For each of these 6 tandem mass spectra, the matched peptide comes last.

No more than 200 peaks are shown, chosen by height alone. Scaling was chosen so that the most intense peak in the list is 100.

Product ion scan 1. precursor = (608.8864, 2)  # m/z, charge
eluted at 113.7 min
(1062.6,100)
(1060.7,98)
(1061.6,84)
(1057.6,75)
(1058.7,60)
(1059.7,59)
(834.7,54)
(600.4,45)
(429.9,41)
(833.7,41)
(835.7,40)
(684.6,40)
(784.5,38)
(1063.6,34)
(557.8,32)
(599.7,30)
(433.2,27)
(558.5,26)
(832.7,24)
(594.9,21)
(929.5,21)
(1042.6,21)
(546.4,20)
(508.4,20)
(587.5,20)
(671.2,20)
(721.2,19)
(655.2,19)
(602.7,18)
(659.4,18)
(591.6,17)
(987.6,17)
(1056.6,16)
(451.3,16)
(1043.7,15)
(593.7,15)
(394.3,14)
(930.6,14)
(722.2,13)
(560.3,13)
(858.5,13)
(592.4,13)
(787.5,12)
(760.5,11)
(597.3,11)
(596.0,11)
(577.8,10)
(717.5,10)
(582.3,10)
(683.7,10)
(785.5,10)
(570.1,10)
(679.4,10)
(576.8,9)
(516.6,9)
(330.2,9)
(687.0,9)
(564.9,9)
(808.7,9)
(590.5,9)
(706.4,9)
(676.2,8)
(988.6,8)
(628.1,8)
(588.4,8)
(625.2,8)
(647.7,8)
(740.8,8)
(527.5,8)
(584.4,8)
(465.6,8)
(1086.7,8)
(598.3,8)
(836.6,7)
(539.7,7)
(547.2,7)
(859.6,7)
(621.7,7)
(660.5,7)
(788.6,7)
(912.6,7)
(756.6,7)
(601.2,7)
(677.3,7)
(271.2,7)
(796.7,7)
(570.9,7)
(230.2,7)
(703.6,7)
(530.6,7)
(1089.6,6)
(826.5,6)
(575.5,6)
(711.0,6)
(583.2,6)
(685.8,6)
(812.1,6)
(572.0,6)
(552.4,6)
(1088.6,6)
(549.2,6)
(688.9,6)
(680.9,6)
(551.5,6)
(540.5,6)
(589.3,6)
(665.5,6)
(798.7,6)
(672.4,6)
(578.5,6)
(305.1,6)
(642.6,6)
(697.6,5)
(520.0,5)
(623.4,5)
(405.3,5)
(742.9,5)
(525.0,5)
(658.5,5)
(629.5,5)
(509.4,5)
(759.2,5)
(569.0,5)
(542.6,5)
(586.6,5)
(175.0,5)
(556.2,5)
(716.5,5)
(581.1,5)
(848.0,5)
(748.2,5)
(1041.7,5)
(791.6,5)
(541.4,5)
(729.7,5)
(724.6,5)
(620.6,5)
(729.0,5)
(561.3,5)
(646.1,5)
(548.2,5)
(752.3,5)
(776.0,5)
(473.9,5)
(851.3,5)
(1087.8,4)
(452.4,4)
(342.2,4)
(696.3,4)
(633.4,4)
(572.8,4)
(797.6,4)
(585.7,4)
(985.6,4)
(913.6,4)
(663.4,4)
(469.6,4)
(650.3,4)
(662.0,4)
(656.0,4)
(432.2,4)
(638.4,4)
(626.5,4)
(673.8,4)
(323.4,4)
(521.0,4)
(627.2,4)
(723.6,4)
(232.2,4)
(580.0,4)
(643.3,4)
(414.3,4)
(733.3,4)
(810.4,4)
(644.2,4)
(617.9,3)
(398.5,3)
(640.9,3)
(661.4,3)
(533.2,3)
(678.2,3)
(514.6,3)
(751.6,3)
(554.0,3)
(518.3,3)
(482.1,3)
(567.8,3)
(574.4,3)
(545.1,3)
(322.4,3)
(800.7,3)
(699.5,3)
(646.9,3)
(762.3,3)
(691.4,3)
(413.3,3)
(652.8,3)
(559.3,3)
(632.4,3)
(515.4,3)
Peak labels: 558.5 y5, 784.5 y7 +LL, 433.2 b1 +[TMTpro]-Q, 546.4 b2 +L, 659.4 b3 +L, 787.5 b4 +Q, 858.5 b5 +A, 929.5 b6 +A, 1042.6 b7 +L, 518.3 a2, 547.2 b2 isotope, 559.3 y5 isotope, 660.5 b3 isotope, 785.5 y7 isotope, 788.6 b4 isotope, 859.6 b5 isotope, 930.6 b6 isotope, 1043.7 b7 isotope
Best candidate: [TMTpro]-QLLQAALR
Estimated probability: 90%
Modified residues: a TMTpro tag on the N-terminus | Precursor mass error: -3.4 ppm | Bonds covered: 7 of 7 | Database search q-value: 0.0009

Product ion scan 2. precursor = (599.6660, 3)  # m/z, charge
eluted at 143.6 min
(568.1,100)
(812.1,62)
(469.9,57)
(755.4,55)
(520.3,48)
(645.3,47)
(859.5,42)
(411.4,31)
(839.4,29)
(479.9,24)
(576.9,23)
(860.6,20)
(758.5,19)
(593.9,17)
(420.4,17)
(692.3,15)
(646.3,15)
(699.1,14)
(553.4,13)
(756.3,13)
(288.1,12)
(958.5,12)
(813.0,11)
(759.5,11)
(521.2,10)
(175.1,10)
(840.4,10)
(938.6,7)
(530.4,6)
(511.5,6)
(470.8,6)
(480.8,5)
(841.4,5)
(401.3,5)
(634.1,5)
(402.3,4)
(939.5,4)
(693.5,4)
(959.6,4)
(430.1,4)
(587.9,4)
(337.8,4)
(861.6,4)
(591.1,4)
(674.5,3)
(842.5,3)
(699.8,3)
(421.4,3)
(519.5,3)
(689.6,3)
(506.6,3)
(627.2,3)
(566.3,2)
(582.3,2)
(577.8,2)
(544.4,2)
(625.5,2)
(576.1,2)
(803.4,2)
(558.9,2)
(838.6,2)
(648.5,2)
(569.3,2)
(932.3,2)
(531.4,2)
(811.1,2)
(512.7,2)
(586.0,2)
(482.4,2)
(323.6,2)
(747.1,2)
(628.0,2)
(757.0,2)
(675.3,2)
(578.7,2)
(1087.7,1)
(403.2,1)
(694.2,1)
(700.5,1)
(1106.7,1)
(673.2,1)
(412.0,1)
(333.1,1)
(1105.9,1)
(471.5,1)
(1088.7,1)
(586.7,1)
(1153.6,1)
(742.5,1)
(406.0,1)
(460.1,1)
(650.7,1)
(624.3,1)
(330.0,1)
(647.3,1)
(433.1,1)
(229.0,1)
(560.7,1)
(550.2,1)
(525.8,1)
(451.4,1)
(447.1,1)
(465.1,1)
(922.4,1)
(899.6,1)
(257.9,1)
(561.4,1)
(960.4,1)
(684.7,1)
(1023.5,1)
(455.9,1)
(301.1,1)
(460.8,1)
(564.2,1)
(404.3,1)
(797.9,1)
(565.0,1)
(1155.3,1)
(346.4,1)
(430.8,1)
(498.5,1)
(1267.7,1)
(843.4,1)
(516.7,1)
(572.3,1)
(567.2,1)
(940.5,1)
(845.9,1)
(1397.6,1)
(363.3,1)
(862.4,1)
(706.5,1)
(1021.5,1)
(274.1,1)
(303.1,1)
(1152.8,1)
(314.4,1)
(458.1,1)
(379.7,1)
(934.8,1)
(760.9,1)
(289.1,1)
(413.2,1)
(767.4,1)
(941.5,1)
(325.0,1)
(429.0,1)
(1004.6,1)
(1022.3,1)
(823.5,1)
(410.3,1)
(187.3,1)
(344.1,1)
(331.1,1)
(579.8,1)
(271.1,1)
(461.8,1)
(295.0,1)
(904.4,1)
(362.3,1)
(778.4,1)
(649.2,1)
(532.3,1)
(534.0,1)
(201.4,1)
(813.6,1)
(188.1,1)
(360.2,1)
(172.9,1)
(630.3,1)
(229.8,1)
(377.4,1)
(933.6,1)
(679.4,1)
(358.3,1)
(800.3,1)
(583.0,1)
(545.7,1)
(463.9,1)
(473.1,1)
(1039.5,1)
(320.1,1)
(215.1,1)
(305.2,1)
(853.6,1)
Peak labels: 175.1 y1 +R, 288.1 y2 +L, 401.3 y3 +I, 530.4 y4 +E, 645.3 y5 +D, 758.5 y6 +L, 859.5 y7 +T, 430.1 y7 2+, 958.5 y8 +V, 479.9 y8 2+, 553.4 y9 2+ +F, 692.3 b4, 839.4 b5 +F, 420.4 b5 2+, 938.6 b6 +V, 469.9 b6 2+, 520.3 b7 2+ +T, 576.9 b8 2+ +L, 699.1 b10 2+ +DE, 755.4 b11 2+ +I, 812.1 b12 2+ +L, 544.4 y9-H2O 2+, 568.1 b8-H2O 2+, 625.5 b9-H2O 2+, 593.9 precursor-H2O 3+, 531.4 y4 isotope, 646.3 y5 isotope, 693.5 b4 isotope, 759.5 y6 isotope, 840.4 b5 isotope, 860.6 y7 isotope, 939.5 b6 isotope, 959.6 y8 isotope
Best candidate: [TMTpro]-GNDTFVTLDEILR
Estimated probability: 99%
Modified residues: a TMTpro tag on the N-terminus | Precursor mass error: +6.7 ppm | Bonds covered: 9 of 12 | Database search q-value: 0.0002

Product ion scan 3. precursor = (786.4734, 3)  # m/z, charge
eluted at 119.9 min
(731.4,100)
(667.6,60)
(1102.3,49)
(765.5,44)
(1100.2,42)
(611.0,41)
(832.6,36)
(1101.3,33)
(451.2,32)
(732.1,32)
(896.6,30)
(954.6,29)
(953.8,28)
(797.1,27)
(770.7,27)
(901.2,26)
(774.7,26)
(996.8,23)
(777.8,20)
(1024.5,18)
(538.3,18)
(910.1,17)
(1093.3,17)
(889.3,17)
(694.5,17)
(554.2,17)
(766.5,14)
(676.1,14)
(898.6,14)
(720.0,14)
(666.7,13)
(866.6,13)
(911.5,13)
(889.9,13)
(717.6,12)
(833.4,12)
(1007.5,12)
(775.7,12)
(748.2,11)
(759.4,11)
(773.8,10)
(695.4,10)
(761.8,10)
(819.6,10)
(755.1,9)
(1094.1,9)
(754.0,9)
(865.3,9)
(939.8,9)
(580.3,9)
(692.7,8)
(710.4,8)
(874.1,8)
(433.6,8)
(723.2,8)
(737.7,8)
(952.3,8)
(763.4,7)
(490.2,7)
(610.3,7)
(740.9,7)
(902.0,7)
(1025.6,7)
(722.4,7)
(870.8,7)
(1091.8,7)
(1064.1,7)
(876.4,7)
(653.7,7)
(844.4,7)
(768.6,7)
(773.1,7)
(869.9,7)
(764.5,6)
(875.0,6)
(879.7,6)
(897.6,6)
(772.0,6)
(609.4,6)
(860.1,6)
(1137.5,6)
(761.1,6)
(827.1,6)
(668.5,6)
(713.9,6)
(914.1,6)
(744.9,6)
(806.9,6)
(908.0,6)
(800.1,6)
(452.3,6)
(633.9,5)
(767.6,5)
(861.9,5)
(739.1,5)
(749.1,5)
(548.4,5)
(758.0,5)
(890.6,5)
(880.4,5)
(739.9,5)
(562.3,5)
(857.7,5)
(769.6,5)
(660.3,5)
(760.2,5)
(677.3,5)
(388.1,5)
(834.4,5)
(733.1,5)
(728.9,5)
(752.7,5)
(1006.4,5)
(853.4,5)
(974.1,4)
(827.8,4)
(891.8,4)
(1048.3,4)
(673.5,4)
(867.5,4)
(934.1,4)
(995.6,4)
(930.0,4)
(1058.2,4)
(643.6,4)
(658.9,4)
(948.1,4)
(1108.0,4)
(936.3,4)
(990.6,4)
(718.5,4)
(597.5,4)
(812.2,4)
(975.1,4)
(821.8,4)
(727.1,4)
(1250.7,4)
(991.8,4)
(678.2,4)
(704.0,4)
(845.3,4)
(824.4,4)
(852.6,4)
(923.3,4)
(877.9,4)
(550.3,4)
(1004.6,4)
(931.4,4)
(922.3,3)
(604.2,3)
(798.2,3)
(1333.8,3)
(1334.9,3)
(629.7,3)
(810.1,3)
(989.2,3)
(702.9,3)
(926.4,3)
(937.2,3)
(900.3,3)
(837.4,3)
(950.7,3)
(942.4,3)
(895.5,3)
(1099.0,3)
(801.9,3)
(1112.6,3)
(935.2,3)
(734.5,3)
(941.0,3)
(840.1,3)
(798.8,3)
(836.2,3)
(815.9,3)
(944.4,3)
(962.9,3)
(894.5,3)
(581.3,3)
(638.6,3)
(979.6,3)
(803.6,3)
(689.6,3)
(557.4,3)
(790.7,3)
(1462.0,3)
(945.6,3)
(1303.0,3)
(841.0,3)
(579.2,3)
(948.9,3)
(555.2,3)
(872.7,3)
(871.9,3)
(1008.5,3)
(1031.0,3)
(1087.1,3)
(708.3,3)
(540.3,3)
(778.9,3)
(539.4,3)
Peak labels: 451.2 y1 +K[TMTpro], 580.3 y2 +E, 694.5 y3 +N, 765.5 y4 +A, 896.6 y5 +M, 1024.5 y6 +Q, 1137.5 y7 +L, 1250.7 y8 +L, 866.6 b2 +[TMTpro]-K[TMTpro]E, 979.6 b3 +I, 611.0 b5 2+ +QL, 1333.8 b6 +L, 667.6 b6 2+, 1462.0 b7 +Q, 731.4 b7 2+, 797.1 b8 2+ +M, 832.6 b9 2+ +A, 889.9 b10 2+ +N, 452.3 y1 isotope, 581.3 y2 isotope, 695.4 y3 isotope, 766.5 y4 isotope, 867.5 b2 isotope, 897.6 y5 isotope, 1025.6 y6 isotope, 1334.9 b6 isotope
Best candidate: [TMTpro]-K[TMTpro]EIQLLQMANEK[TMTpro]
Estimated probability: 99%
Modified residues: a TMTpro tag on the N-terminus, a TMTpro tag on K1 and a TMTpro tag on K12 | Precursor mass error: +0.6 ppm | Bonds covered: 10 of 11 | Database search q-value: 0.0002

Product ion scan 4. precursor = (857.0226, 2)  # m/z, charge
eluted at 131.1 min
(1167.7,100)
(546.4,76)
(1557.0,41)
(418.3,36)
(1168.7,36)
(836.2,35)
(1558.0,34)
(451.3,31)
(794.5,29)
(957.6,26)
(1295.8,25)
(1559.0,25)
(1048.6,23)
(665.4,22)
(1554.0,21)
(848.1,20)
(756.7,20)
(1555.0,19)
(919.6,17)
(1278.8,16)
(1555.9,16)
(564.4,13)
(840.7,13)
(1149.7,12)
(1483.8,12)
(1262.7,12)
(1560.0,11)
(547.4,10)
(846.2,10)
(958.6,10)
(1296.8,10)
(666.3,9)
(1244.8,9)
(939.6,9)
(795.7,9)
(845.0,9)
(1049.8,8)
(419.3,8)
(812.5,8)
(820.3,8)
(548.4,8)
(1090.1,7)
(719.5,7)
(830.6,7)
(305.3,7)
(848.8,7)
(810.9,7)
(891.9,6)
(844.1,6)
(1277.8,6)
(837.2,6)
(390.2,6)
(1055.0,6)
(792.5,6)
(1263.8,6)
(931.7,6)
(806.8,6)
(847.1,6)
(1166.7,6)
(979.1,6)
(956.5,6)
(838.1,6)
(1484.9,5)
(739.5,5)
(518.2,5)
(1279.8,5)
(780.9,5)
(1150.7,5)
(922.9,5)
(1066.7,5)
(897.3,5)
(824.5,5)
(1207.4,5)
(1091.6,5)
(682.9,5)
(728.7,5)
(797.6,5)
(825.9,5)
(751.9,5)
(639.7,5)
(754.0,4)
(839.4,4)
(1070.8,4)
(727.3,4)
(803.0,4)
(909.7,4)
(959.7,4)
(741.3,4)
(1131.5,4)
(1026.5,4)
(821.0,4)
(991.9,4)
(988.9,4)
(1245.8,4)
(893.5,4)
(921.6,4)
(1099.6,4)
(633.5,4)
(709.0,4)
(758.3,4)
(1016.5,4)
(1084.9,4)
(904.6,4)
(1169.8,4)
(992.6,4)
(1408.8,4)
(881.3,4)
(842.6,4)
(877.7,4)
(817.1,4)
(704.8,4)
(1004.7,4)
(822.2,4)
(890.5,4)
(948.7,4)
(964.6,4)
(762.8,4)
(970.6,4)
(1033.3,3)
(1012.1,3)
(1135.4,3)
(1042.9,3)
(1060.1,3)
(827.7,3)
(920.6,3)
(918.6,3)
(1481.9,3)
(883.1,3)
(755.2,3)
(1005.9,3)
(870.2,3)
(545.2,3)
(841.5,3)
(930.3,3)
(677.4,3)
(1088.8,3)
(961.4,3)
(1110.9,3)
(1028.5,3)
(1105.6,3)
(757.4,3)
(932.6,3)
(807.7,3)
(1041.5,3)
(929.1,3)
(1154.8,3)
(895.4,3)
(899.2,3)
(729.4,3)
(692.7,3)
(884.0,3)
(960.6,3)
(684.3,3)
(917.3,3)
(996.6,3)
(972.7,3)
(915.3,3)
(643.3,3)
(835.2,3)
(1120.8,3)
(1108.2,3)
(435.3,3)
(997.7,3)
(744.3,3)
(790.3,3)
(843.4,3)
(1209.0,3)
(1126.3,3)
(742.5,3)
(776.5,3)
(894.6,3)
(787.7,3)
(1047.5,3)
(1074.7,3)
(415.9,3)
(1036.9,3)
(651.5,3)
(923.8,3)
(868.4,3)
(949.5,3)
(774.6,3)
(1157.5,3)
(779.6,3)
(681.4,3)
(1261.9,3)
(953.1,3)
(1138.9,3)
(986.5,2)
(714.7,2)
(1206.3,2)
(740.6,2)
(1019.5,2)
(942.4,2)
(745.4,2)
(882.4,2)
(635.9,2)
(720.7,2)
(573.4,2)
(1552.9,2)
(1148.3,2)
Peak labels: 451.3 y1 +K[TMTpro], 564.4 y2 +L, 665.4 y3 +T, 794.5 y4 +E, 957.6 y5 +Y, 1070.8 y6 +L, 1167.7 y7 +P, 1295.8 y8 +Q, 418.3 b1 +[TMTpro]-L, 546.4 b2 +Q, 919.6 b5 +PLY, 1048.6 b6 +E, 1149.7 b7 +T, 1262.7 b8 +L, 776.5 y4-H2O, 939.6 y5-H2O, 1277.8 y8-H2O, 1278.8 y8-NH3, 739.5 b4-NH3, 1244.8 b8-H2O, 848.1 precursor-H2O 2+, 419.3 b1 isotope, 666.3 y3 isotope, 740.6 b4-NH3 isotope, 795.7 y4 isotope, 920.6 b5 isotope, 958.6 y5 isotope, 1049.8 b6 isotope, 1168.7 y7 isotope, 1263.8 b8 isotope, 1279.8 y8-NH3 isotope, 1296.8 y8 isotope
Best candidate: [TMTpro]-LQPLYETLK[TMTpro]
Estimated probability: 99%
Modified residues: a TMTpro tag on the N-terminus and a TMTpro tag on K9 | Precursor mass error: -3.7 ppm | Bonds covered: 8 of 8 | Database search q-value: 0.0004

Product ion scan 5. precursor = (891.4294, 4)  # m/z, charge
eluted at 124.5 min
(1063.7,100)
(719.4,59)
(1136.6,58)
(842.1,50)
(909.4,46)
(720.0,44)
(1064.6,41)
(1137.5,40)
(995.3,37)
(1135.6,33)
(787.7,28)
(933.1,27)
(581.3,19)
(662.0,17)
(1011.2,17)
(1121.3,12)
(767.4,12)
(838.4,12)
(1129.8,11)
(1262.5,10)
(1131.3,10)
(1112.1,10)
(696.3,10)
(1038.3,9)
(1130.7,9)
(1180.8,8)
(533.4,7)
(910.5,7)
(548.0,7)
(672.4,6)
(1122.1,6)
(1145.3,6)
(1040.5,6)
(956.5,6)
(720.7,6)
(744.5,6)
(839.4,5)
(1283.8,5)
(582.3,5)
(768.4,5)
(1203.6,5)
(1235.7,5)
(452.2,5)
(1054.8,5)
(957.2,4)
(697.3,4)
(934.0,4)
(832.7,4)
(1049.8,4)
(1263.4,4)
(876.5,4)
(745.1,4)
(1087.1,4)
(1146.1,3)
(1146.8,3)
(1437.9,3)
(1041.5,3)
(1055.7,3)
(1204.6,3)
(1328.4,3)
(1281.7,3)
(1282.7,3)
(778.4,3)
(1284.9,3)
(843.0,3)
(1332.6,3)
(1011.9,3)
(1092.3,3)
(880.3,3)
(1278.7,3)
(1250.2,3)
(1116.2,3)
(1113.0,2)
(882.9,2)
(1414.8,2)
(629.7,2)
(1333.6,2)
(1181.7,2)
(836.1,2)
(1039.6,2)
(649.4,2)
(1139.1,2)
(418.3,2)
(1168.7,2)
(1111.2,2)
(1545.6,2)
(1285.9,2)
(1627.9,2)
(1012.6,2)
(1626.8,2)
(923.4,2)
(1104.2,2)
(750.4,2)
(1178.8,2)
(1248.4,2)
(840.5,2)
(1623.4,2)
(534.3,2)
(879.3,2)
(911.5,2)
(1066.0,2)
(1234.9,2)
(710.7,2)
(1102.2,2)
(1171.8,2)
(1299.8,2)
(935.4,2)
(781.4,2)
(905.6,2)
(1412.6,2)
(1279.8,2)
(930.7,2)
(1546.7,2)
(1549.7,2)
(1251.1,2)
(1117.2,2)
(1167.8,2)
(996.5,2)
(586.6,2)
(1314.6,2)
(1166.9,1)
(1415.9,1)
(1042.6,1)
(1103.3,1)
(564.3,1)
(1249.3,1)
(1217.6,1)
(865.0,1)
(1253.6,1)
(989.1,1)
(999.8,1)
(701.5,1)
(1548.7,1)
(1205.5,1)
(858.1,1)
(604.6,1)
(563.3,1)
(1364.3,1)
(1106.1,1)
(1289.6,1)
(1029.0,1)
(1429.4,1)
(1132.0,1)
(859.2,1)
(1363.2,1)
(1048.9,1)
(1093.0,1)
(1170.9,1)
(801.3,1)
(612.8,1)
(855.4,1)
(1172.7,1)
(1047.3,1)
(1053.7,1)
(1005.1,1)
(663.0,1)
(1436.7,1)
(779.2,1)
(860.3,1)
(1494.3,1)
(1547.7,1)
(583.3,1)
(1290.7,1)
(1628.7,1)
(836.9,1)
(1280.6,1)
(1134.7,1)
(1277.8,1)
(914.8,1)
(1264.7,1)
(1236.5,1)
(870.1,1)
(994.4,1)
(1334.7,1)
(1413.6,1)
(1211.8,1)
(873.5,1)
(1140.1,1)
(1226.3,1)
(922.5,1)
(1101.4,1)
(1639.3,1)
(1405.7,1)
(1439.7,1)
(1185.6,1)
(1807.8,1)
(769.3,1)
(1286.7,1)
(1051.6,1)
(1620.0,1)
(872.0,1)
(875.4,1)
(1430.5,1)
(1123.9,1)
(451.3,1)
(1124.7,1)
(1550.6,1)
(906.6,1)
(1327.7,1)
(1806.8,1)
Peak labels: 452.2 y3 +YNR, 581.3 y4 +E, 696.3 y5 +D, 767.4 y6 +A, 838.4 y7 +A, 909.4 y8 +A, 1040.5 y9 +M, 1203.6 y10 +Y, 1332.6 y11 +E, 1063.7 y17 2+, 1121.3 y18 2+ +D, 1011.2 y22 3+, 418.3 b1 +[TMTpro]-L, 533.4 b2 +D, 548.0 b4 2+ +K[TMTpro]E, 662.0 b6 2+ +LD, 1437.9 b7 +D, 719.4 b7 2+, 1116.2 b13 2+, 1180.8 b14 2+ +E, 787.7 b14 3+, 1262.5 b15 2+ +Y, 842.1 b15 3+, 933.1 b18 3+ +MAA, 995.3 b20 3+ +AD, 1112.1 y18-H2O 2+, 534.3 b2 isotope, 582.3 y4 isotope, 697.3 y5 isotope, 768.4 y6 isotope, 910.5 y8 isotope, 1041.5 y9 isotope, 1204.6 y10 isotope, 1333.6 y11 isotope
Best candidate: [TMTpro]-LDK[TMTpro]ELDDYREESEEYMAAADEYNR
Estimated probability: 99%
Modified residues: a TMTpro tag on the N-terminus and a TMTpro tag on K3 | Precursor mass error: +5.1 ppm | Bonds covered: 14 of 23 | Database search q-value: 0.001

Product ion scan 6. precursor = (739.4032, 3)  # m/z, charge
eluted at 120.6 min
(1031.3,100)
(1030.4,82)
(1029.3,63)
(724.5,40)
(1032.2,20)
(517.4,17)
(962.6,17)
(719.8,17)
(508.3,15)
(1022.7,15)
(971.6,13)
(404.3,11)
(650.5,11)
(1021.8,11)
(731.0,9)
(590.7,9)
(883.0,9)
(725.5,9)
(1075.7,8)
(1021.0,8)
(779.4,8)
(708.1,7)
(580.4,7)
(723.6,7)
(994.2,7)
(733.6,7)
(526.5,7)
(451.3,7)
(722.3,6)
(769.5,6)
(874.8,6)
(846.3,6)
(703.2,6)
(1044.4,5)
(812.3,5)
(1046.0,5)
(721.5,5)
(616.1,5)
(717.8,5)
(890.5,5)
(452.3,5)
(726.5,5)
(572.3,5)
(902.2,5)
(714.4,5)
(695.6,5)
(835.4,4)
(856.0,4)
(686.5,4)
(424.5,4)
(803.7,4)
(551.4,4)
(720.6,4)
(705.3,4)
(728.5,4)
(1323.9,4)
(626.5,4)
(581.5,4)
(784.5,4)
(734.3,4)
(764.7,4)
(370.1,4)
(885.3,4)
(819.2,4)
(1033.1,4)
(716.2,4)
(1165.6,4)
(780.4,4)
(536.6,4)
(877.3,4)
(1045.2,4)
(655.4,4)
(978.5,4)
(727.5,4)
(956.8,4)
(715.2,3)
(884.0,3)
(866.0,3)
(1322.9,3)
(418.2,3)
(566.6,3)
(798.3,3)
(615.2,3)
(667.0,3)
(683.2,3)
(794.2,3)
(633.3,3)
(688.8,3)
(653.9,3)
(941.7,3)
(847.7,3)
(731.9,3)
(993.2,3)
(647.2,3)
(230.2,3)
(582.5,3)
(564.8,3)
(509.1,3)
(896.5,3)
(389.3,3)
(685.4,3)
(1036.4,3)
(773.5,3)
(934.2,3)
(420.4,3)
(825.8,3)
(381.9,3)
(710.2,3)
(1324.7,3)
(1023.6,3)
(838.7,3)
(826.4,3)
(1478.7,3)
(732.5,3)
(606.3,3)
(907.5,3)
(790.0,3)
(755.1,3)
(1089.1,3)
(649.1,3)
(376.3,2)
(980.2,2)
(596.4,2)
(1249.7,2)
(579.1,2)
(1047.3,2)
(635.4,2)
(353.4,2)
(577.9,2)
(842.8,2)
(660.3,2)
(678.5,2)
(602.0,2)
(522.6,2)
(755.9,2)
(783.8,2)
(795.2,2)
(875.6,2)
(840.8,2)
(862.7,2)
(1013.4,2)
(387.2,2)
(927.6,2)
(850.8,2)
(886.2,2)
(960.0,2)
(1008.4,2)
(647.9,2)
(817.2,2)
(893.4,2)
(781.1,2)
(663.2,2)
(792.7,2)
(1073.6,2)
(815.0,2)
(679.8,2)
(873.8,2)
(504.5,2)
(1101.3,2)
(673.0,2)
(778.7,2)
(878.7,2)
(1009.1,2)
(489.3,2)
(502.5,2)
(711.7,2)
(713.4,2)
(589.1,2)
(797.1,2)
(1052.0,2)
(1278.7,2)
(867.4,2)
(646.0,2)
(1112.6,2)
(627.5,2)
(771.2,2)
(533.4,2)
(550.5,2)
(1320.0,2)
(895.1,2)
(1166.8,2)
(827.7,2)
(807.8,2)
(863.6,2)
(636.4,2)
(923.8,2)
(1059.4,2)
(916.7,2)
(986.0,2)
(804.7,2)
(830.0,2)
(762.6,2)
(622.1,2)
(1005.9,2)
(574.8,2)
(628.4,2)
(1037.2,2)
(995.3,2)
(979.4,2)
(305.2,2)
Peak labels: 590.7 y7 2+, 719.8 y9 2+ +QE, 883.0 y12 2+ +QQA, 580.4 b2 +[TMTpro]-FQ, 779.4 b4 +QA, 907.5 b5 +Q, 1165.6 b7 +EE, 1478.7 b10 +LAE, 1021.8 b12 2+ +MK[TMTpro], 517.4 y6-H2O 2+, 731.0 b10-H2O 2+, 780.4 b4 isotope, 1166.8 b7 isotope
Best candidate: [TMTpro]-FQQAQEELAEMK[TMTpro]R
Estimated probability: 90%
Modified residues: a TMTpro tag on the N-terminus and a TMTpro tag on K12 | Precursor mass error: -1.7 ppm | Bonds covered: 8 of 12 | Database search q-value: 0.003

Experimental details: The sample was sourced from Homo sapiens. Sample details: strain: HEK293A; material: cells; extract: streptavidin pulldown of biotinylated proteins; multiplexed conditions: Galphaq(Q209L)-TurboID, Galphaq(wild type)-TurboID, TurboID-CaaX control. The protein sample was treated with trypsin for digestion. MS/MS on Orbitrap Fusion, fragmentation by CID. MS2 resolution: low (0.5 m/z tolerance).